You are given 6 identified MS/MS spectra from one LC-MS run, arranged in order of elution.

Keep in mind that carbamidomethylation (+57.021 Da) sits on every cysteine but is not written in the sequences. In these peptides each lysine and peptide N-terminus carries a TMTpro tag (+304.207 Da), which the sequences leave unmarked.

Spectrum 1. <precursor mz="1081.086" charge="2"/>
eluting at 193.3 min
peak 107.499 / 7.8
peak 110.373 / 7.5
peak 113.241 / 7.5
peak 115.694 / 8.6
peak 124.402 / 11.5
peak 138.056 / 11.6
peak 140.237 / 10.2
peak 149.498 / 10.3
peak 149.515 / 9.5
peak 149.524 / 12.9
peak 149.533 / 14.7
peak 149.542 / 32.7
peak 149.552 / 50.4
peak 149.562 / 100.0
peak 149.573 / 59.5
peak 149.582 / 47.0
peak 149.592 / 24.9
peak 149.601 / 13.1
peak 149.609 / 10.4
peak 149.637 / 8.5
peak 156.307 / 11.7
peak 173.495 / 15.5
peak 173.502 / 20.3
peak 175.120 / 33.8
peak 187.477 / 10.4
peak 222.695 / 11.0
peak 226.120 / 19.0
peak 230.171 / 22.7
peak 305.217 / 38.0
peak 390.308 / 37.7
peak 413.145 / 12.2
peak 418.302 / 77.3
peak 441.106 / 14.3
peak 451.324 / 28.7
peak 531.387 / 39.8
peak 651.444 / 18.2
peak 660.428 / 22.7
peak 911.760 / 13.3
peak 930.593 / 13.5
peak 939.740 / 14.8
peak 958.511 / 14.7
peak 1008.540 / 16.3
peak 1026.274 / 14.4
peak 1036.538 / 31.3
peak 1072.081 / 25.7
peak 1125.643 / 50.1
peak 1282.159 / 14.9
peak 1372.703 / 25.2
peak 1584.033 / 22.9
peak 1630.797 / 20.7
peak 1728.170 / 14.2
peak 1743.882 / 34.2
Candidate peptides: {"LIEESCPQLANSVQIR": 0.90}
PTMs: only the fixed ones | Source protein: Anaphase-promoting complex subunit 5 (Anapc5, Q8BTZ4)
What each peak is: {"418.302": "b1", "1125.643": "y10", "531.387": "b2", "305.217": "tag ion", "390.308": "a1", "1743.882": "y15", "175.120": "y1", "1036.538": "b6", "1072.081": "p-H2O++", "1372.703": "y12", "660.428": "b3", "1630.797": "y14", "1008.540": "a6"}

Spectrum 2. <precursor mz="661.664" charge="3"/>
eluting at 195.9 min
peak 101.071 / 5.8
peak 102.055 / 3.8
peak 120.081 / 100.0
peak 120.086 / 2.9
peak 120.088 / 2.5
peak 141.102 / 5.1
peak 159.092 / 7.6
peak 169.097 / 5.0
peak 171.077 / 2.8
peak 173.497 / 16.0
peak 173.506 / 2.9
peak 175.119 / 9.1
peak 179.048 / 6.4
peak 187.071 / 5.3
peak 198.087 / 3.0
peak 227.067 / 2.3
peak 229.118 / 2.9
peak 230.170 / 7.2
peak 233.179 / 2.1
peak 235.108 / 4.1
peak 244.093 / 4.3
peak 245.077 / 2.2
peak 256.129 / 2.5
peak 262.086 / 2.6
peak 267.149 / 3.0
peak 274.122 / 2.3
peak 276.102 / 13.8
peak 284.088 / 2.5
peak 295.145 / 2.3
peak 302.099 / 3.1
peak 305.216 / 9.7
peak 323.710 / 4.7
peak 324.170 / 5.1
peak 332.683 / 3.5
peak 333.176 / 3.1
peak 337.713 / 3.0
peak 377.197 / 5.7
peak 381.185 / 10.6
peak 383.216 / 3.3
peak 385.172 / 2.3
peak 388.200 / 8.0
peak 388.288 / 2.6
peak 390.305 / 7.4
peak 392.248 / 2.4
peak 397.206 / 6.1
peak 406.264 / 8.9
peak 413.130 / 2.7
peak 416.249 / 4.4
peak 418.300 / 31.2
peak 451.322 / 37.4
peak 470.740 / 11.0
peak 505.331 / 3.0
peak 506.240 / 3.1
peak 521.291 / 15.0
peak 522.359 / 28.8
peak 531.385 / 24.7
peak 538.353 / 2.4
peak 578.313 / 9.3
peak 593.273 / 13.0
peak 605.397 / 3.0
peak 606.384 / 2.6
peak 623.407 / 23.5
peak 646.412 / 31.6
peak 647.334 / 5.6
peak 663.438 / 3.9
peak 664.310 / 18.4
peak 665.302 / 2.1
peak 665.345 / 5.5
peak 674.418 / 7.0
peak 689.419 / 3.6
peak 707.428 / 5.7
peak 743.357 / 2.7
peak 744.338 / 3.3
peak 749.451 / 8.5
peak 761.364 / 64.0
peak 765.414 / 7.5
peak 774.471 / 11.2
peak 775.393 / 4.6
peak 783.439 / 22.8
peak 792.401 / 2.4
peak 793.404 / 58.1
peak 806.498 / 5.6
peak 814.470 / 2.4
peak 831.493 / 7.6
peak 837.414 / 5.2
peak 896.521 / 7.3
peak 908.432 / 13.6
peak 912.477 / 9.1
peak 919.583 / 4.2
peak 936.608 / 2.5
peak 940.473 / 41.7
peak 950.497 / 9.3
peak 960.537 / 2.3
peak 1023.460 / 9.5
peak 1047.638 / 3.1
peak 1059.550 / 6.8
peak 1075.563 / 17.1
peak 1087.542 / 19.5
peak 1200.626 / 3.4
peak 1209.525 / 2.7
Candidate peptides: {"ILDQGEDFPASEMAR": 0.99}
PTMs: only the fixed ones | Source protein: Endoplasmic reticulum resident protein 29 (Erp29, P57759)
What each peak is: {"120.081": "Imm-F", "761.364": "y7", "646.412": "b3", "418.300": "b1", "531.385": "b2", "664.310": "y6", "1075.563": "b7", "908.432": "y8", "593.273": "y5", "774.471": "b4", "381.185": "y7++", "305.216": "tag ion", "1023.460": "y9", "175.119": "y1", "831.493": "b5", "390.305": "a1", "101.071": "Imm-Q", "377.197": "y3", "102.055": "Imm-E", "744.338": "y7-NH3", "302.099": "int(GED)", "506.240": "y4", "1209.525": "y11", "743.357": "y7-H2O", "284.088": "int(GED-H2O)", "256.129": "int(PAS)", "814.470": "b5-NH3", "385.172": "int(PASE)", "960.537": "b6"}

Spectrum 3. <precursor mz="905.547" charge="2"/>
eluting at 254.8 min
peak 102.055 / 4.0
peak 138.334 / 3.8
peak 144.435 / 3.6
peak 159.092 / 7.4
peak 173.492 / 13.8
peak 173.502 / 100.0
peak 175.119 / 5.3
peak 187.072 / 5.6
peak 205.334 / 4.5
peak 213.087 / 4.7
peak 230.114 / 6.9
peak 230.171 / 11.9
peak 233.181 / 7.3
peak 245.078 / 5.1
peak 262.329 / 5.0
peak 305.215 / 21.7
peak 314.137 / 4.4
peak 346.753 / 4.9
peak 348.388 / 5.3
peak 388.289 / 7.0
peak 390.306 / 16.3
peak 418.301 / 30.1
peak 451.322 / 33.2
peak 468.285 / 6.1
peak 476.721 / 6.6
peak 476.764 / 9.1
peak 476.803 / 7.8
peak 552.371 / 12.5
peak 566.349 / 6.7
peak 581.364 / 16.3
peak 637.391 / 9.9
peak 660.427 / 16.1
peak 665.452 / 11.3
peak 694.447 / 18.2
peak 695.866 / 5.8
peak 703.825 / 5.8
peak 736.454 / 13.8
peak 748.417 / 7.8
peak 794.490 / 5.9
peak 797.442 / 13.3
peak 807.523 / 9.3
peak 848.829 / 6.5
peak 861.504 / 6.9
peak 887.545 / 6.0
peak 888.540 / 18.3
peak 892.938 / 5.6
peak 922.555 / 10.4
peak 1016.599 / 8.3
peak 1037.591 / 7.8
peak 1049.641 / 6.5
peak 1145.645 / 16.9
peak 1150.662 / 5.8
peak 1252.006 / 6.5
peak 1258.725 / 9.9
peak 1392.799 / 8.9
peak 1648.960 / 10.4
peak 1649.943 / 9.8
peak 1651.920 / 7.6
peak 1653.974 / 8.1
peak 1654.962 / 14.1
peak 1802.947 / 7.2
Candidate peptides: {"ILELDQELTK": 0.99}
PTMs: only the fixed ones | Source protein: DNA repair protein RAD50 (Rad50, P70388)
What each peak is: {"451.322": "y1", "418.301": "b1", "305.215": "tag ion", "888.540": "b5", "1145.645": "b7", "390.306": "a1", "660.427": "b3", "552.371": "y2", "665.452": "y3", "922.555": "y5", "1258.725": "b8", "1392.799": "y9", "1016.599": "b6", "1037.591": "y6", "794.490": "y4", "1150.662": "y7", "102.055": "Imm-E"}

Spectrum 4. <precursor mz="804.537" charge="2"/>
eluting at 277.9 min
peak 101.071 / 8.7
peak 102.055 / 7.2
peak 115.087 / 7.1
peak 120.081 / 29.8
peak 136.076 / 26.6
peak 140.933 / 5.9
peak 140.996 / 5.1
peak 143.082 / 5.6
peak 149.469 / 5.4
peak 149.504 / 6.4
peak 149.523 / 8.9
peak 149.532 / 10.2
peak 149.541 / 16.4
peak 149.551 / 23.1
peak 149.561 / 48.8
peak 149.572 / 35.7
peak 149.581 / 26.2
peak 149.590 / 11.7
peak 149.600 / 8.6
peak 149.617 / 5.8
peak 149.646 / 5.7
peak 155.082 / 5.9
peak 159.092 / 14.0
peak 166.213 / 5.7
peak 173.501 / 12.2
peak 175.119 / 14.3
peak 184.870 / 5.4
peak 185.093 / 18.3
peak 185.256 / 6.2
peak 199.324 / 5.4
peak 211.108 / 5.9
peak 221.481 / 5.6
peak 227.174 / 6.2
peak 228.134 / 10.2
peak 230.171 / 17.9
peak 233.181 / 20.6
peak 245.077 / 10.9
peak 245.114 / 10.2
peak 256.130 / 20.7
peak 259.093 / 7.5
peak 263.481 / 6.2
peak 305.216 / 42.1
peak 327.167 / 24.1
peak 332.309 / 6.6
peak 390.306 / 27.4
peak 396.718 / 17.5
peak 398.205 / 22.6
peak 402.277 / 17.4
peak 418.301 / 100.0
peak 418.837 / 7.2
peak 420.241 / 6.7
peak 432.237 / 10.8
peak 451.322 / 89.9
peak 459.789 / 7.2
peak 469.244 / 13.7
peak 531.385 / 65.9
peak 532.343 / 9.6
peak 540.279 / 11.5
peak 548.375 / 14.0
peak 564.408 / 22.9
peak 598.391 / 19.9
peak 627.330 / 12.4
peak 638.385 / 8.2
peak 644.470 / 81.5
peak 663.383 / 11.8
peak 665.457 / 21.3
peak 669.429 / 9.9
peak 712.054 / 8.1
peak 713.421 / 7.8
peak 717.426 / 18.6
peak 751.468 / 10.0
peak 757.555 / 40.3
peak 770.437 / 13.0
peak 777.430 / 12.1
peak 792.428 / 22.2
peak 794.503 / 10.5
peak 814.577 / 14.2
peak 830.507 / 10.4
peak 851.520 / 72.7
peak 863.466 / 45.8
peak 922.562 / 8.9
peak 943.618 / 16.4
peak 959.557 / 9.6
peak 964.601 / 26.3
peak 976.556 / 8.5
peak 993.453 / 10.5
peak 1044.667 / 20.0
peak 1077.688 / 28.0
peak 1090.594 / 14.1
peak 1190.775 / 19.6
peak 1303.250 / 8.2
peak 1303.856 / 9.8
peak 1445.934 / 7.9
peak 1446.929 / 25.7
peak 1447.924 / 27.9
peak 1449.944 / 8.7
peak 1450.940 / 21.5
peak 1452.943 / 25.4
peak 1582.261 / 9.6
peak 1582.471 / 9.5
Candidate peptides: {"LILIGETIK": 0.99}
PTMs: only the fixed ones
What each peak is: {"418.301": "b1", "451.322": "y1", "644.470": "b3", "851.520": "y5", "531.385": "b2", "305.216": "tag ion", "757.555": "b4", "1077.688": "y7", "390.306": "a1", "964.601": "y6", "564.408": "y2", "665.457": "y3", "1044.667": "b7", "1190.775": "y8", "943.618": "b6", "814.577": "b5", "794.503": "y4", "102.055": "Imm-E"}

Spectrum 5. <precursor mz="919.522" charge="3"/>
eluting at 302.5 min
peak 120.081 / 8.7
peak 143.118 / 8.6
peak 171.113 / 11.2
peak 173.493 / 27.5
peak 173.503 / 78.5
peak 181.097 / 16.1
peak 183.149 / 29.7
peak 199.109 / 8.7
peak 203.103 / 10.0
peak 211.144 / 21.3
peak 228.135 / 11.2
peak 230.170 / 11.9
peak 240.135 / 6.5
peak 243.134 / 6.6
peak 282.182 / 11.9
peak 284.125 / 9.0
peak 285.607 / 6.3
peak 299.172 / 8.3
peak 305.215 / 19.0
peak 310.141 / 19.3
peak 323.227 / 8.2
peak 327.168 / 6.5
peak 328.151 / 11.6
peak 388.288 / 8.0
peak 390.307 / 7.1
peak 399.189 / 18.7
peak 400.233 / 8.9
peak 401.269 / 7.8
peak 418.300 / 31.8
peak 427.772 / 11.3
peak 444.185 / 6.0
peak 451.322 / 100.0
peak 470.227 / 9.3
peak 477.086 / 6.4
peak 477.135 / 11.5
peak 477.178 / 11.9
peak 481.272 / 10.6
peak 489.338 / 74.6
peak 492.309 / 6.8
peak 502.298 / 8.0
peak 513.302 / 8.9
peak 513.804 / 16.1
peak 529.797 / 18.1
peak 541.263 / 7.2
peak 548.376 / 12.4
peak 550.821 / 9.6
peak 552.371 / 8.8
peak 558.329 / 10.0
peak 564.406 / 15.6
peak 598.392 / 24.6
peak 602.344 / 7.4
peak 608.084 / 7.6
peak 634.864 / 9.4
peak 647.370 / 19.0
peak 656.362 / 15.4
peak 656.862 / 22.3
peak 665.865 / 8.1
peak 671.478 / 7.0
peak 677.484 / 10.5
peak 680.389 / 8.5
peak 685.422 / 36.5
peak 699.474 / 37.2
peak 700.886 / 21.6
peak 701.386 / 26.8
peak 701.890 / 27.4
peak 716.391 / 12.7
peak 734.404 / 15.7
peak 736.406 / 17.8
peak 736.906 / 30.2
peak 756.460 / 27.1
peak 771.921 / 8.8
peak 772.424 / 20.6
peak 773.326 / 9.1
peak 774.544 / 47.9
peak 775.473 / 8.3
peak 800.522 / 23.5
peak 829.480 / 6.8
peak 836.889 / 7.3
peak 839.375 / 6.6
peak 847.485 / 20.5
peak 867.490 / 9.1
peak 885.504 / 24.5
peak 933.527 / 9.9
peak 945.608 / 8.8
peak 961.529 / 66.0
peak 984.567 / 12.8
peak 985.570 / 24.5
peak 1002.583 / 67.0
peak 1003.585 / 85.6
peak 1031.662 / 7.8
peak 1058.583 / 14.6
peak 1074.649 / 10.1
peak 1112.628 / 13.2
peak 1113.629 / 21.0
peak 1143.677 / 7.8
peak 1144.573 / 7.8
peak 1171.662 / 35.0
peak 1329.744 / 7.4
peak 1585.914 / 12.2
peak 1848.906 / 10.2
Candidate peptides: {"NEVSLNPLPLATEEGNPLLK": 0.90}
PTMs: only the fixed ones | Source protein: Neutral amino acid transporter B(0) (Slc1a5, P51912)
What each peak is: {"451.322": "y1", "1003.585": "y16-NH3++", "961.529": "b6", "774.544": "y4", "1171.662": "b8", "847.485": "b5", "305.215": "tag ion", "647.370": "b3", "734.404": "b4", "564.406": "y2", "1058.583": "b7", "716.391": "b4-H2O", "1585.914": "y12", "282.182": "int(PLA)", "677.484": "y3", "1074.649": "y7", "945.608": "y6", "1143.677": "a8", "829.480": "b5-H2O"}
Probable second peptide in the scan: LAPITSDPTEAAAVGAVEASFK [z=3] - b2 489.338, y2 598.392, y3 685.422, b4 699.474, y4 756.460, b5 800.522, y5 885.504, y6 984.567, b7 1002.583, y8 1112.628

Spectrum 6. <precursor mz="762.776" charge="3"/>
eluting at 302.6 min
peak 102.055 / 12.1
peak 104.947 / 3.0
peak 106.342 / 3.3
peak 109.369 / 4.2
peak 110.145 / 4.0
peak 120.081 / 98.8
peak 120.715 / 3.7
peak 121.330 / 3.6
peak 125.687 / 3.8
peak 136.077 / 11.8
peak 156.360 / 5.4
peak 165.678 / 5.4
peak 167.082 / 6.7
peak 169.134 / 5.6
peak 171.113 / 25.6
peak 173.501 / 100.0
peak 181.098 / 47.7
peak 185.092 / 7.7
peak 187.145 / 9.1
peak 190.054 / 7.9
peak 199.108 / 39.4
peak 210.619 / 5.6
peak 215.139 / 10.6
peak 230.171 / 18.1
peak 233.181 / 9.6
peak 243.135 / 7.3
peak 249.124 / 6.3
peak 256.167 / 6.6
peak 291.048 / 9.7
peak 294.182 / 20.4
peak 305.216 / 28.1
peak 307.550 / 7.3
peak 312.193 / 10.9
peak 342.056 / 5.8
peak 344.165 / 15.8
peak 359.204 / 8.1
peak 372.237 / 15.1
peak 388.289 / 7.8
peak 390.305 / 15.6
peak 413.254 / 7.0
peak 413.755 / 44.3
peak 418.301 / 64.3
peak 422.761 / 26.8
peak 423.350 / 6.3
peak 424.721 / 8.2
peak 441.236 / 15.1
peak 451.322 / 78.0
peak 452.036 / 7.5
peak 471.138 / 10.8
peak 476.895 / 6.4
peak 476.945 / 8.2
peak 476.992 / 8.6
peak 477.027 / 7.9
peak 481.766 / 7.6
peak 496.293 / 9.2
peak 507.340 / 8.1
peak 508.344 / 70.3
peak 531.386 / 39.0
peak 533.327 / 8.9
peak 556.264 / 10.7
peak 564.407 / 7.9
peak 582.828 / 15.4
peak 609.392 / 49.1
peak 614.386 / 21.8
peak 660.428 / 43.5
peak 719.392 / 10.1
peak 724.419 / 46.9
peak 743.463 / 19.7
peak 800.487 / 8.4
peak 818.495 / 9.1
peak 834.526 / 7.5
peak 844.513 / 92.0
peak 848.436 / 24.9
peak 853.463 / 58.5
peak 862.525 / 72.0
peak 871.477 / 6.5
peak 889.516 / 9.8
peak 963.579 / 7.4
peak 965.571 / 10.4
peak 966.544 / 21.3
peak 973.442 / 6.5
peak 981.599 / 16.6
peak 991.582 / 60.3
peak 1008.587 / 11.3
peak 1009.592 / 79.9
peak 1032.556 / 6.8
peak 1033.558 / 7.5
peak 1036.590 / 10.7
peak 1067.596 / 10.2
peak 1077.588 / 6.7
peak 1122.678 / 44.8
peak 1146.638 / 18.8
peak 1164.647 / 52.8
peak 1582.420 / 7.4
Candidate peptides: {"ILETTFIPTIEDTGK": 0.99}
PTMs: only the fixed ones | Source protein: Vascular cell adhesion protein 1 (Vcam1, P29533)
What each peak is: {"120.081": "Imm-F", "844.513": "b5-H2O", "1009.592": "b6", "451.322": "y1", "862.525": "b5", "508.344": "y2", "418.301": "b1", "991.582": "b6-H2O", "853.463": "y5", "1164.647": "y8", "609.392": "y3", "181.098": "int(PT-H2O)", "724.419": "y4", "1122.678": "b7", "660.428": "b3", "199.108": "int(PT)", "531.386": "b2", "305.216": "tag ion", "171.113": "int(PT-CO)", "966.544": "y6", "294.182": "int(IPT-H2O)", "743.463": "b4-H2O", "1146.638": "y8-H2O", "981.599": "a6", "390.305": "a1", "582.828": "y8++", "441.236": "int(PTIE)", "102.055": "Imm-E", "312.193": "int(IPT)", "556.264": "int(PTIED)", "215.139": "int(TI)", "1067.596": "y7", "187.145": "int(TI-CO)", "834.526": "a5", "243.135": "int(LE)", "249.124": "int(TF)"}

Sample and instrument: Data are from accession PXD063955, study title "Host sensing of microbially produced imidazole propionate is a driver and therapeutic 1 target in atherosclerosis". Derived from Mus musculus. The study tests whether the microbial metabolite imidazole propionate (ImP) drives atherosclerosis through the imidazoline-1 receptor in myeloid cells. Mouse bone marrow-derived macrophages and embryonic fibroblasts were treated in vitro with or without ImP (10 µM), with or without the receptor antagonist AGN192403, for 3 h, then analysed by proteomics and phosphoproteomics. The protein sample was treated with trypsin for digestion. Instrument: Orbitrap Fusion, HCD.